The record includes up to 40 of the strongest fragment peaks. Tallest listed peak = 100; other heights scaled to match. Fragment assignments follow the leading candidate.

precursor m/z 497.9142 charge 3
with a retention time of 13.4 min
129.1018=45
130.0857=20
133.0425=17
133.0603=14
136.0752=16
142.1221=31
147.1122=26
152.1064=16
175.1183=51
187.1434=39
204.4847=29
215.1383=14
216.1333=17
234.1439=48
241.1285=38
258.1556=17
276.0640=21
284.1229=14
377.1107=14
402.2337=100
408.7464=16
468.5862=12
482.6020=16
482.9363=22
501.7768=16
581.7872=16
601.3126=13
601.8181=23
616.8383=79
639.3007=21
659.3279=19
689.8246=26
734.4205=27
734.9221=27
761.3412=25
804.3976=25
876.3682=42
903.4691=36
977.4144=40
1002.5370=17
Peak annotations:
- 147.1122: y1 +K
- 234.1439: y2 +S
- 402.2337: y4 +PA
- 804.3976: y7 +MRD
- 903.4691: y8 +V
- 1002.5370: y9 +V
- 501.7768: y9++
- 581.7872: y10++ +C[Carbamidomethyl]
- 639.3007: y11++ +D
- 689.8246: y12++ +T
- 215.1383: b2 +LT
- 129.1018: y1-H2O
- 130.0857: y1-NH3
- 216.1333: y2-H2O
- 187.1434: a2
- 284.1229: int. DPA
- 377.1107: int. TDC[Carbamidomethyl]
- 133.0425: imm C(cam)
Sequence: LTDC[Carbamidomethyl]VVMRDPASK, confident, 99%
Mods: carbamidomethylation on C4 | Chemical formula: C61H106N18O21S2 | Theoretical neutral mass: 1490.7221 Da | Error: -0.9 ppm | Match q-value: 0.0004 | Protein: Heterogeneous nuclear ribonucleoproteins A2/B1 (Hnrnpa2b1, O88569) | Protein's organism: Mus musculus | Neutral mass: 1490.721 Da | Residues the ladder does not order: M7-D9, P10-A11

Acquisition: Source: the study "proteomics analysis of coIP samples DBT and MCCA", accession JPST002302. The material is from Mus musculus. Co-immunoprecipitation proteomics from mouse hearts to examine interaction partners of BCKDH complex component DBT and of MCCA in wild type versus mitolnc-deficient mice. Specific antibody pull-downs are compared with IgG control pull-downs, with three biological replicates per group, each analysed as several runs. Experimental condition: genotype: wild type; treatment: anti-MCCA antibody pull-down. Protein cleavage by trypsin. Spectra from Q Exactive, fragmentation method HCD.